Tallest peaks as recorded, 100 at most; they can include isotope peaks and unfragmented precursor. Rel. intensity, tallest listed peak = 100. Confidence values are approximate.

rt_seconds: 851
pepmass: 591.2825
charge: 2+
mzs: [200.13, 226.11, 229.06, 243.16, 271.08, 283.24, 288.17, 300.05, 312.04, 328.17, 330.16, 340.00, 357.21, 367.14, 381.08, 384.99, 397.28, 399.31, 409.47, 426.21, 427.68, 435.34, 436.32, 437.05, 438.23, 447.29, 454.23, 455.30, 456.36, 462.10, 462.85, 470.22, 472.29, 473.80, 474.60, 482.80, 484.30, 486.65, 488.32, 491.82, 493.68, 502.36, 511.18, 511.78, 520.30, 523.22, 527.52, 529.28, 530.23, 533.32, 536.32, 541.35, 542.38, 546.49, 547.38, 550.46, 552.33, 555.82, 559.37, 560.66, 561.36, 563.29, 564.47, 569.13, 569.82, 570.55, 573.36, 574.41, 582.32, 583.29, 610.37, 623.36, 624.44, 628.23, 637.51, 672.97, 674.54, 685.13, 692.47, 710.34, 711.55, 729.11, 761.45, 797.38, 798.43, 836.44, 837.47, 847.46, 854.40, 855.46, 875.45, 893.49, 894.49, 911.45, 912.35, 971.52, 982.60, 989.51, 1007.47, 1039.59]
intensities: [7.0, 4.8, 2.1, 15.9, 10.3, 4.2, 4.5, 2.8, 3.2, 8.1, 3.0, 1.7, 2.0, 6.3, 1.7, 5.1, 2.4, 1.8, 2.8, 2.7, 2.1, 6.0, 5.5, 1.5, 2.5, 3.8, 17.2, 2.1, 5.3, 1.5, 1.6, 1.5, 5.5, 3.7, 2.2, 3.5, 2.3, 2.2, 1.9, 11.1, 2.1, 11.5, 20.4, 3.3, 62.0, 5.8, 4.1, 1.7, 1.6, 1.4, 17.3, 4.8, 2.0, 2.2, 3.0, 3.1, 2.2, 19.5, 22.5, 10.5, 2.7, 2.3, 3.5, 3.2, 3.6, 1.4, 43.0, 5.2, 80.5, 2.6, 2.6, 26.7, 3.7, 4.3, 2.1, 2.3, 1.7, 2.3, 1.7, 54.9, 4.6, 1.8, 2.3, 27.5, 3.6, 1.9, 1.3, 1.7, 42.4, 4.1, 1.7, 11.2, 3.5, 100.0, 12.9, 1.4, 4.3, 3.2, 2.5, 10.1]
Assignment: AAGAGGSSSTM(ox)LR, probability 0.99
Theoretical neutral mass: 1180.5506 Da
Precursor error: -0.2 ppm
Matched intensity: 70%
Cleavages seen: 12 of 12
Neutral mass: 1180.550 Da
Fragment annotation: [(288.17, "y2 +LR"), (435.34, "y3 +M(ox)"), (536.32, "y4 +T"), (623.36, "y5 +S"), (710.34, "y6 +S"), (797.38, "y7 +S"), (854.40, "y8 +G"), (911.45, "y9 +G"), (491.82, "y10++ +A"), (1039.59, "y11 +G"), (520.30, "y11++"), (555.82, "y12++ +A"), (200.13, "b3 +AAG"), (271.08, "b4 +A"), (328.17, "b5 +G"), (472.29, "b7 +GS"), (559.37, "b8 +S"), (1007.47, "b12"), (893.49, "y9-H2O"), (367.14, "b6-H2O"), (454.23, "b7-H2O"), (541.35, "b8-H2O"), (628.23, "b9-H2O"), (989.51, "b12-H2O"), (243.16, "a4"), (582.32, "precursor-H2O++"), (455.30, "b7-H2O isotope"), (542.38, "b8-H2O isotope"), (624.44, "y5 isotope"), (798.43, "y7 isotope"), (855.46, "y8 isotope"), (912.35, "y9 isotope")]

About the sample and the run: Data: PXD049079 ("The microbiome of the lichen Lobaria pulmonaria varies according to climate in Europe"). Experimental condition: organism: Lobaria pulmonaria; material: lichen thallus; extract: SDS-PAGE gel band tryptic digest. The peptides result from digestion with trypsin. Mass spectrometer LTQ Orbitrap Elite, fragmentation CID. Fragment m/z values are accurate only to about 0.5.